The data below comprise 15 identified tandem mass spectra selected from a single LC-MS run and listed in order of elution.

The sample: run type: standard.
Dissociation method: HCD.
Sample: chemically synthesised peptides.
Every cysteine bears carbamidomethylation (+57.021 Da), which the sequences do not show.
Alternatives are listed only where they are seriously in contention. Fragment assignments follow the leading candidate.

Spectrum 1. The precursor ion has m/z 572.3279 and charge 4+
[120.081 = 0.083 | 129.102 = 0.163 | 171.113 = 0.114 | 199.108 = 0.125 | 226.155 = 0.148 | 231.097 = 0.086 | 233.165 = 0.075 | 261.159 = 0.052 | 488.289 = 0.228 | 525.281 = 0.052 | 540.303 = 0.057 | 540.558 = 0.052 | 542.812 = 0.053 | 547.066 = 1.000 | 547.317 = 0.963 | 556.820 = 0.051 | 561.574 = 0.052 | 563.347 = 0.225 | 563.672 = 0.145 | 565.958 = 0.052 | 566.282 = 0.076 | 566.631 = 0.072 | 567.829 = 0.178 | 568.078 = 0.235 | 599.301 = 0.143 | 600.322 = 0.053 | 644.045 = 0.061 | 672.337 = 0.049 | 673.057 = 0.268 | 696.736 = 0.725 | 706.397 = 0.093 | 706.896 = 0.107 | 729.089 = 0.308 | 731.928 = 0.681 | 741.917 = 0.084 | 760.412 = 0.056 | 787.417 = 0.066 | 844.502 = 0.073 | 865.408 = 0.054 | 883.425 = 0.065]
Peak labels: y14^2 731.928; y14^3 488.289; y16^2 844.502; y18^3 644.045; y19^3 673.057; y20^3 696.736; y21^3 729.089; y21^4 547.066; b2 199.108; b6 599.301; y1-18 129.102; a2 171.113; p-18^4 567.829; p-17^4 568.078; internal PK 226.155; y21^4 isotope 547.317
Leading candidate: TPASLEPKPLASPIRDRPAAAK (highly likely, 90%)

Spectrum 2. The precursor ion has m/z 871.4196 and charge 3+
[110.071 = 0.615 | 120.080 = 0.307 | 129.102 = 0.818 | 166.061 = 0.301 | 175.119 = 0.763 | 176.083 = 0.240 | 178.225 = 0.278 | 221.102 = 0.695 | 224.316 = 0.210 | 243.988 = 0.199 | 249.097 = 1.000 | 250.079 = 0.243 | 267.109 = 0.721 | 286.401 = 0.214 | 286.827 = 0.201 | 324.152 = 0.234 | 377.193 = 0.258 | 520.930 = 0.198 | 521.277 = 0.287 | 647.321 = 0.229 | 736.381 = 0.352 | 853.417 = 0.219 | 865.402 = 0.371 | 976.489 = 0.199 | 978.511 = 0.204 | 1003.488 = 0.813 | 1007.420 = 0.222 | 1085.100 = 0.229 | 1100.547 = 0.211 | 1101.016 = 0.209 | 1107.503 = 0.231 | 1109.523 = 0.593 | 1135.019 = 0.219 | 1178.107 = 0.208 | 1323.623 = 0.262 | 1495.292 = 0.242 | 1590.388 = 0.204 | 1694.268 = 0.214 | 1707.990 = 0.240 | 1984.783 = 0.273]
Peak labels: y1 175.119; y4 521.277; y6 736.381; y7 865.402; y8 978.511; y11 1323.623; y17^2 1003.488; y19^2 1109.523; b2 267.109; y19-17^2 1101.016; b2-18 249.097; b3-18 377.193; imm(H) 110.071; imm(F) 120.080
Leading candidate: EHKPDNRNLANSEELENTAFQR (highly likely, 90%)

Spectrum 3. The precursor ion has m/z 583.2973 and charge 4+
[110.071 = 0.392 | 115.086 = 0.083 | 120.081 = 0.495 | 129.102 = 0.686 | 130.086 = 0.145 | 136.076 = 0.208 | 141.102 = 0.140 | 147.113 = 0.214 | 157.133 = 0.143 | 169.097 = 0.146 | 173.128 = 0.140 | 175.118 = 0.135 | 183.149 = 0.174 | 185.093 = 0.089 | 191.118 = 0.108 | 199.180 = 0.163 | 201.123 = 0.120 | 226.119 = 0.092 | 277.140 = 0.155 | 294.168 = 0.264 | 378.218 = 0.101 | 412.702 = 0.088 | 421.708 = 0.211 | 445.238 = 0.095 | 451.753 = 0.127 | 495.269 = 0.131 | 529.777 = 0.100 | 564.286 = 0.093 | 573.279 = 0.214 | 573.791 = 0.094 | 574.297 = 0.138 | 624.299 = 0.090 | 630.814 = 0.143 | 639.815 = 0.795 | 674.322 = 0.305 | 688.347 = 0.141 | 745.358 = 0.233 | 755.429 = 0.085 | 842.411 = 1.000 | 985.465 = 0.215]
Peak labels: y1 175.118; y5 573.279; y6 674.322; y7 745.358; y8 842.411; y8^2 421.708; b2 294.168; b7 755.429; b7^2 378.218; b8^2 451.753; b9^2 495.269; b12^2 639.815; b13^2 688.347; y8-18^2 412.702; b2-17 277.140; b10-18^2 529.777; b11-17^2 573.791; b12-18^2 630.814; internal PA-28 141.102; internal PA 169.097; imm(H) 110.071; imm(F) 120.081
Leading candidate: HRPPGPLFSSSDPLPATSSHSR (almost certain, 99%)

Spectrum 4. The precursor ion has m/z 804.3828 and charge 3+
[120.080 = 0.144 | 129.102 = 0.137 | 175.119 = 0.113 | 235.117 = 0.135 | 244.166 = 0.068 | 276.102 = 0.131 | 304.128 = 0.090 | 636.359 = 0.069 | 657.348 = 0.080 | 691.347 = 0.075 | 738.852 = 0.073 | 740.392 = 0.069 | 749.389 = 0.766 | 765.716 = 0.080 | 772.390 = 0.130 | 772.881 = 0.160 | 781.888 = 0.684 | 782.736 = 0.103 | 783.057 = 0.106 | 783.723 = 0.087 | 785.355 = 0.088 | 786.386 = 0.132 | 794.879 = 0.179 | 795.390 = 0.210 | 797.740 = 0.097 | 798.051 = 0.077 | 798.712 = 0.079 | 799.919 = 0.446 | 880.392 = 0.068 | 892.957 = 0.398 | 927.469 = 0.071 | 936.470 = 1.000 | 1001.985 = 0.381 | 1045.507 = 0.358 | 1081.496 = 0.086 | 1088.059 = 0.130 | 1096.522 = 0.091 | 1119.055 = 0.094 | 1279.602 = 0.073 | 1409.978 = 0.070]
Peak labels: y1 175.119; y12^2 657.348; y14^2 749.389; y15^2 799.919; y16^2 892.957; y17^2 936.470; y18^2 1001.985; y19^2 1045.507; y20^2 1119.055; y14-18^2 740.392; y17-18^2 927.469; b3-18 304.128; p-17^3 798.712; imm(F) 120.080
Leading candidate: SSFSMSWTPSVEHSSGTARTLR (highly likely, 90%)

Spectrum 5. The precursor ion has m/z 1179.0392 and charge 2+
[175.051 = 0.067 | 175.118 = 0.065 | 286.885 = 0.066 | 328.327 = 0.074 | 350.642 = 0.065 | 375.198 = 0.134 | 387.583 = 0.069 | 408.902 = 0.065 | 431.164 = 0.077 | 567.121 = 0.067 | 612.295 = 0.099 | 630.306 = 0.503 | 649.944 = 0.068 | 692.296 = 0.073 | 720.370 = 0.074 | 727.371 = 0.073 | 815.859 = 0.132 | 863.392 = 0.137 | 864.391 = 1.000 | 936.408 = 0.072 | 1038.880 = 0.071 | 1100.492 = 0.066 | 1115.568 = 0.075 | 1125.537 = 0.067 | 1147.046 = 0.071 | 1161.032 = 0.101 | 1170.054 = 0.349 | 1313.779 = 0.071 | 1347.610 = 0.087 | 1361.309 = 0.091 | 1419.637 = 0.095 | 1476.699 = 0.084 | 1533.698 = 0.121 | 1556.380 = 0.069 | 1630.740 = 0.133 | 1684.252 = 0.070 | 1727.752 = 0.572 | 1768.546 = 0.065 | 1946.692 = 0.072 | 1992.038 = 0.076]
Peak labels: y1 175.118; y3 375.198; y7 863.392; y12 1419.637; y15 1630.740; y15^2 815.859; y16 1727.752; y16^2 864.391; b6 630.306; b7 727.371; b6-18 612.295; b15-18 1476.699; p-18^2 1170.054
Leading candidate: KLDGSEPPGGPCEAVLEMDAER (highly likely, 90%)

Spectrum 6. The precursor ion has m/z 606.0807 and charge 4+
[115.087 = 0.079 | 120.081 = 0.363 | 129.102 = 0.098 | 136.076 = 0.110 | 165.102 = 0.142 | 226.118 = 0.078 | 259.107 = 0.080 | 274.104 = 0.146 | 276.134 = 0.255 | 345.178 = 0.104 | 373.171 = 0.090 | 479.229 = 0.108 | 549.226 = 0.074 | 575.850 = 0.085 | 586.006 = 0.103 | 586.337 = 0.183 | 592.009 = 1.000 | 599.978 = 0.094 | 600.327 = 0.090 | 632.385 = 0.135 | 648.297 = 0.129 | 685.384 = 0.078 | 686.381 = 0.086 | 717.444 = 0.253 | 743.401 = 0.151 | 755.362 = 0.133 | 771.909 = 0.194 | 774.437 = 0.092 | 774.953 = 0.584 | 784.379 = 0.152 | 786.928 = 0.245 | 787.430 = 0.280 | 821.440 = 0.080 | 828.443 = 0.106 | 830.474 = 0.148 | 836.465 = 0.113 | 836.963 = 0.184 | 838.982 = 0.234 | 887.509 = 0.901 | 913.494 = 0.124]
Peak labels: y10^2 575.850; y11^2 632.385; y13^2 717.444; y14^2 774.953; y15^2 838.982; y16^2 887.509; y16^3 592.009; b2 276.134; b5 549.226; b6 648.297; y1-18 129.102; y15-17^2 830.474; b2-17 259.107; internal PQ 226.118; internal ASD 274.104; internal ASDV 373.171; imm(F) 120.081
Leading candidate: FQASDVPQDGLLLHGPFARKPK (highly likely, 90%)

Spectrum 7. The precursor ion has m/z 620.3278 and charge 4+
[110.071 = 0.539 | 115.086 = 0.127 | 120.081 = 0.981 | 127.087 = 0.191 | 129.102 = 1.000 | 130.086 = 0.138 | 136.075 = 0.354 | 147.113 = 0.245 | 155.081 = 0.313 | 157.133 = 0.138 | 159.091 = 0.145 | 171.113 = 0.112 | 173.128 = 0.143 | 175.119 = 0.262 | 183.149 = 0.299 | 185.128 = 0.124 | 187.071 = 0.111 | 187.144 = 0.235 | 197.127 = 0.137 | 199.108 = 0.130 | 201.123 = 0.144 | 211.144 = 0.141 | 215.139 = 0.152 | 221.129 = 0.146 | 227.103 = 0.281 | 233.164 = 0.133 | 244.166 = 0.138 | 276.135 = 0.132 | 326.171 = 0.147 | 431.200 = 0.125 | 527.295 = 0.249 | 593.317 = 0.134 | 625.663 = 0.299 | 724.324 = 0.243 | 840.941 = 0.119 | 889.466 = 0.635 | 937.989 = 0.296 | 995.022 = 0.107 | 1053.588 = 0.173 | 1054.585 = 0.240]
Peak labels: y1 175.119; y6 724.324; y7^2 431.200; y15^2 840.941; y16^2 889.466; y16^3 593.317; y17^2 937.989; y17^3 625.663; b2 215.139; b18^2 995.022; b2-18 197.127; a2 187.144; internal TP-28 171.113; internal PI-28 183.149; internal TP 199.108; internal PI 211.144; internal FQ 276.135; imm(H) 110.071; imm(F) 120.081
Leading candidate: ITFQNPPITPRAAPLHSFDEAR (highly likely, 90%)

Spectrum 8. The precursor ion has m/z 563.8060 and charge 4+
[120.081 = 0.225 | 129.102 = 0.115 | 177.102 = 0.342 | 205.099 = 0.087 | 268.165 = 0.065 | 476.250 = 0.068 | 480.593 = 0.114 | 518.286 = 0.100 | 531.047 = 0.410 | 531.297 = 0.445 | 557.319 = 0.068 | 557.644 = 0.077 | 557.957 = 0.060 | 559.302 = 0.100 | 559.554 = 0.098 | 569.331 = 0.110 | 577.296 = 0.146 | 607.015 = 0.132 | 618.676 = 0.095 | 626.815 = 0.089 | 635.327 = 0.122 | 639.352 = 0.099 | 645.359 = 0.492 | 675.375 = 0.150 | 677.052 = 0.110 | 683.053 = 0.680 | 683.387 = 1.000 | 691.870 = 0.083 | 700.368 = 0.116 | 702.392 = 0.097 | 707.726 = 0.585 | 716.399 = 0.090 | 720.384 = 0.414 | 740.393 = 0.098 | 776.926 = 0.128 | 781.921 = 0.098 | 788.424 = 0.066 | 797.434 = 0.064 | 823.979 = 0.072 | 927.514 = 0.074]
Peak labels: y5 476.250; y6 577.296; y12^2 635.327; y13^2 691.870; y14^2 720.384; y14^3 480.593; y15^2 776.926; y15^3 518.286; y18^2 927.514; y18^3 618.676; y20^3 675.375; y21^3 707.726; y21^4 531.047; b7 700.368; b15^2 781.921; b16^3 559.302; y1-18 129.102; y12-17^2 626.815; p-17^4 559.554; internal PGL 268.165; internal PGLTSL 569.331; y21^4 isotope 531.297
Leading candidate: MPGLTSLIGIQEKGHITAGSNK (highly likely, 90%)

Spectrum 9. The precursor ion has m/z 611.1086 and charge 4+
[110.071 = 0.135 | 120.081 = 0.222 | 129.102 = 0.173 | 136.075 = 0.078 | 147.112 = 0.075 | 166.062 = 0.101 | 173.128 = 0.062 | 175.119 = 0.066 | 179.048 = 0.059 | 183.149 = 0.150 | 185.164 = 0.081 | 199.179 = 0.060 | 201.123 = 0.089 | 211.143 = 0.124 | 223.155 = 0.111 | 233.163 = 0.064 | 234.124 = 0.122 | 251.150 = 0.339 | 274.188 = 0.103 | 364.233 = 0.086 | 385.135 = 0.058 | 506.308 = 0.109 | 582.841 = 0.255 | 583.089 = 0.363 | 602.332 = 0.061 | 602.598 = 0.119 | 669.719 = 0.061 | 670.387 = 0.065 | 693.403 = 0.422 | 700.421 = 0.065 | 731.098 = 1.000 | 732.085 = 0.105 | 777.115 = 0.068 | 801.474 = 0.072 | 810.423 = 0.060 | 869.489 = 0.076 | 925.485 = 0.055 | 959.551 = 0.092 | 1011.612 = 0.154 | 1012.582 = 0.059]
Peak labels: y1 175.119; y2 274.188; y15^2 869.489; y17^3 669.719; y18^3 693.403; y19^3 731.098; y20^4 582.841; b2 251.150; b3 364.233; a2 223.155; internal SL-28 173.128; internal PI-28 183.149; internal SL 201.123; internal PI 211.143; imm(H) 110.071; y20^4 isotope 583.089
Leading candidate: LHLALRPICSLPPLLTRSEVR (highly likely, 90%)

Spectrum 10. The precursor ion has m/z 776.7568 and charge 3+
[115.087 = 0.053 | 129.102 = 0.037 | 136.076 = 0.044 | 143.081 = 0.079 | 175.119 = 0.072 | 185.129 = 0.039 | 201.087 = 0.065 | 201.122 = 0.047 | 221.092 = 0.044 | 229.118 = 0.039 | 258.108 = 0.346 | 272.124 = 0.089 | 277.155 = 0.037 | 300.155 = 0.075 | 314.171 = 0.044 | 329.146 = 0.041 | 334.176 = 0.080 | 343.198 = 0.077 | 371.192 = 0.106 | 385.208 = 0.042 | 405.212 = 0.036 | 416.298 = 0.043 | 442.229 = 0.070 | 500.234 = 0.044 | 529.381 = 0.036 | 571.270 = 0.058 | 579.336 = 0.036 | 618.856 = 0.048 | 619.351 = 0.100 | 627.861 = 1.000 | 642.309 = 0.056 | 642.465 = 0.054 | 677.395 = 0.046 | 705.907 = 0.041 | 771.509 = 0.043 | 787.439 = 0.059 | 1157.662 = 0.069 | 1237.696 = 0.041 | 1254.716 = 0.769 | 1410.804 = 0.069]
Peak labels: y1 175.119; y3 416.298; y4 529.381; y5 642.465; y6 771.509; y10 1157.662; y10^2 579.336; y11 1254.716; y11^2 627.861; y12^2 677.395; y13 1410.804; y13^2 705.907; y14^2 787.439; b2 143.081; b3 258.108; b4 371.192; b5 442.229; b6 571.270; b7 642.309; y11-17 1237.696; y11-18^2 618.856; y11-17^2 619.351; a2 115.087; a4 343.198; internal LA 185.129; internal AE 201.087; internal DL-28 201.122; internal YG 221.092; internal DL 229.118; internal AEA 272.124; internal LY 277.155; internal ADL 300.155; internal LAE 314.171; internal LYG 334.176; internal LAEA 385.208; internal ALYG 405.212; imm(Y) 136.076
Leading candidate: AADLAEALYGVPGSNQELLLKR (almost certain, 99%)

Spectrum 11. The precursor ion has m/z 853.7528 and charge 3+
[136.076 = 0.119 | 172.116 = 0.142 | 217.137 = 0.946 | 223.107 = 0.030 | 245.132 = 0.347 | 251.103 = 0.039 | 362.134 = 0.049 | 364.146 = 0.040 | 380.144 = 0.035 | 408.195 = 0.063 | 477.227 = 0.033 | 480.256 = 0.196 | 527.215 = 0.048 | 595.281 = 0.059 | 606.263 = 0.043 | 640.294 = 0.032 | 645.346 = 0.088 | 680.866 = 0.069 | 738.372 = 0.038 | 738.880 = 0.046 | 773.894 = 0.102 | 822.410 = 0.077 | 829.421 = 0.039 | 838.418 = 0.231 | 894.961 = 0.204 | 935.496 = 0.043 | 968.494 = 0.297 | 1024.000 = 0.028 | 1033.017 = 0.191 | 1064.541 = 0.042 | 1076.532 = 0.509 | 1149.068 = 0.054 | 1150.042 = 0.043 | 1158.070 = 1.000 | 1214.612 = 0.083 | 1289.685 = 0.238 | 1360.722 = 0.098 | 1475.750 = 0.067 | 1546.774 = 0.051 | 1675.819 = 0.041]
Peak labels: y4 480.256; y5 595.281; y7 822.410; y8 935.496; y9 1064.541; y11 1289.685; y11^2 645.346; y12 1360.722; y12^2 680.866; y13 1475.750; y13^2 738.372; y14 1546.774; y14^2 773.894; y15 1675.819; y15^2 838.418; y16^2 894.961; y17^2 968.494; y18^2 1033.017; y19^2 1076.532; y20^2 1158.070; y21^2 1214.612; b2 245.132; b3 408.195; y15-18^2 829.421; y18-18^2 1024.000; y20-18^2 1149.068; b5-18 606.263; a2 217.137; internal YS-28 223.107; internal YS 251.103; internal YSE-18 362.134; internal YSE 380.144; internal YSEF 527.215; imm(Y) 136.076; y13^2 isotope 738.880
Leading candidate: MIYSEFIEADAPKEINIDFGTR (almost certain, 99%)

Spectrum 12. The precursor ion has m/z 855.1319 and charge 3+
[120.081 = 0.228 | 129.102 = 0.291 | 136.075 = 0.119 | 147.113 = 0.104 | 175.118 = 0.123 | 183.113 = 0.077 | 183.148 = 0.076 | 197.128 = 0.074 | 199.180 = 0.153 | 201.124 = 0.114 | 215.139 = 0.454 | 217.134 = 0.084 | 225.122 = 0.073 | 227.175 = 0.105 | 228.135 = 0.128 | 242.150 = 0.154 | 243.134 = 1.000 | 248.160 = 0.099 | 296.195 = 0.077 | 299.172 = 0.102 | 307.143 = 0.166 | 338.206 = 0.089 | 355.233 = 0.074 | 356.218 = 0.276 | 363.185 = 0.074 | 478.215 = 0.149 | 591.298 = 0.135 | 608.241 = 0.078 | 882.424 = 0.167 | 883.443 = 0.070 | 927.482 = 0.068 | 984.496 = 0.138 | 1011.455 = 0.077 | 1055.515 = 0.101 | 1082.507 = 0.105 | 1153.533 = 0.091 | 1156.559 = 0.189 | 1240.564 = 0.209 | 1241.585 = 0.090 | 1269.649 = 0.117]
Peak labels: y1 175.118; y7 883.443; y8 984.496; y9 1055.515; y10 1156.559; y11 1269.649; y16^2 927.482; b2 243.134; b3 356.218; b2-18 225.122; b3-18 338.206; a2 215.139; internal LL-28 199.180; internal LL 227.175; internal LQ 242.150; internal LLQ 355.233
Leading candidate: ELLQLIEQAQKLTATQSHLENR (highly likely, 90%)

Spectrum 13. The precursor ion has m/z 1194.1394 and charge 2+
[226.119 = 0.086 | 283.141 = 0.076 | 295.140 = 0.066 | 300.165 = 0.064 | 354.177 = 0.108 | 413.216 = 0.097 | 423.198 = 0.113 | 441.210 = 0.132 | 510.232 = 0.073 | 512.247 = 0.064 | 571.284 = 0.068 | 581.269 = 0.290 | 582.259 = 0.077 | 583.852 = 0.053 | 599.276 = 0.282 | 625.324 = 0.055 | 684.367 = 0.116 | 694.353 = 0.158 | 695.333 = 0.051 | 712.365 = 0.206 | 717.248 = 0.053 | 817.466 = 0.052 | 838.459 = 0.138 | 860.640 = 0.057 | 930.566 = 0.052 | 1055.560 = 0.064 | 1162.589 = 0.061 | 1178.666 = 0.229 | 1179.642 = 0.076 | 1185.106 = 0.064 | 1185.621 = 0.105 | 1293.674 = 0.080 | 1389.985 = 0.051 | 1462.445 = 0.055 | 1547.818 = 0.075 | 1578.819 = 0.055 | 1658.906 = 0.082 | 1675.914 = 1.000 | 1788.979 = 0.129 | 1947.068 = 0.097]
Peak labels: y6 817.466; y9 1178.666; y10 1293.674; y14 1675.914; y14^2 838.459; y15 1788.979; y17 1947.068; b5 441.210; b7 599.276; b8 712.365; y14-17 1658.906; b3-18 295.140; b5-18 423.198; b6-18 510.232; b7-18 581.269; b7-17 582.259; b8-18 694.353; b8-17 695.333; a5 413.216; a7 571.284; a8 684.367; p-17^2 1185.621; internal PQ 226.119; internal PQG 283.141; internal PQGA 354.177; internal PQGASA 512.247
Leading candidate: SPQGASAIPTAIDFTLWRQSIK (highly likely, 90%)

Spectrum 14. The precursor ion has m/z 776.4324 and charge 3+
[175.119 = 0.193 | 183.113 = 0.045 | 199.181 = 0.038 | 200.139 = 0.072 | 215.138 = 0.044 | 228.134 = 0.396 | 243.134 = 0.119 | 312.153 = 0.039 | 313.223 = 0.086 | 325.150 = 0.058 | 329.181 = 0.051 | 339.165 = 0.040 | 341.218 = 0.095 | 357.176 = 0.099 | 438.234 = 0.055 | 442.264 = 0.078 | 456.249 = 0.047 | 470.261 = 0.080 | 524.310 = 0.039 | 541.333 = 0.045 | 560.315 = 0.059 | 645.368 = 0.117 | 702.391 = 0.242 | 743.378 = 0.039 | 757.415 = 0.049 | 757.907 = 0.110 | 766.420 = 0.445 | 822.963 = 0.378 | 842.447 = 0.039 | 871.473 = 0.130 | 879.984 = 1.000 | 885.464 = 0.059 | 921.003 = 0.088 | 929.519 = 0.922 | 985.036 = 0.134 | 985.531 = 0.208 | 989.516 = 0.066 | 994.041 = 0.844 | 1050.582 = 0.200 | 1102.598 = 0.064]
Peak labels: y1 175.119; y9^2 560.315; y11^2 645.368; y12^2 702.391; y13^2 766.420; y14^2 822.963; y15^2 879.984; y16^2 929.519; y17^2 994.041; y18^2 1050.582; b3 228.134; b4 341.218; b5 470.261; y6-17 743.378; y7-17 842.447; y8-17 989.516; y9-17 1102.598; y13-18^2 757.415; y13-17^2 757.907; y15-17^2 871.473; y16-17^2 921.003; y17-18^2 985.036; y17-17^2 985.531; a3 200.139; a4 313.223; a5 442.264; internal LE-28 215.138; internal LE 243.134
Leading candidate: GGLLEVNLQNGILFVNSRIDR (almost certain, 99%)

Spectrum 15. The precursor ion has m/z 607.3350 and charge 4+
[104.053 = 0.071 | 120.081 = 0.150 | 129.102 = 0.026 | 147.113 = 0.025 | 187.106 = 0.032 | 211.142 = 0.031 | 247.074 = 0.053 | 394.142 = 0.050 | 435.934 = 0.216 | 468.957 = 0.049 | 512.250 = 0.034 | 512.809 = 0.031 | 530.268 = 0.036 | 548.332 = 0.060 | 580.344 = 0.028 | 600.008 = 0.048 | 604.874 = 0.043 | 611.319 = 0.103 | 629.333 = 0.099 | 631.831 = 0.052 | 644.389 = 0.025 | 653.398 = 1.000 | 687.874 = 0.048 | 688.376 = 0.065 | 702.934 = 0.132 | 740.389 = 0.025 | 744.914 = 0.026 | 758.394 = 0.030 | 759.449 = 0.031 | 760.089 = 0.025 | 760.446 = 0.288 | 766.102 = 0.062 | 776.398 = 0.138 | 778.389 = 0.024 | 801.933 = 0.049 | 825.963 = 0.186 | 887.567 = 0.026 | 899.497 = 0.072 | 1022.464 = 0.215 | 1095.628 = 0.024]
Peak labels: y1 147.113; y7 759.449; y8 887.567; y9^2 512.809; y10^2 548.332; y11^2 604.874; y12^2 653.398; y12^3 435.934; y13^2 702.934; y13^3 468.957; y14^2 760.446; y15^2 825.963; y16^2 899.497; y16^3 600.008; b5 530.268; b6 629.333; b7 776.398; b9 1022.464; y1-18 129.102; y12-18^2 644.389; b5-18 512.250; b6-18 611.319; b7-18 758.394; internal SV 187.106; internal PL 211.142; internal MD 247.074; internal FMD 394.142; imm(M) 104.053; imm(F) 120.081
Leading candidate: MPTLSVFMDVPLAHKLEGSLLK (almost certain, 99%)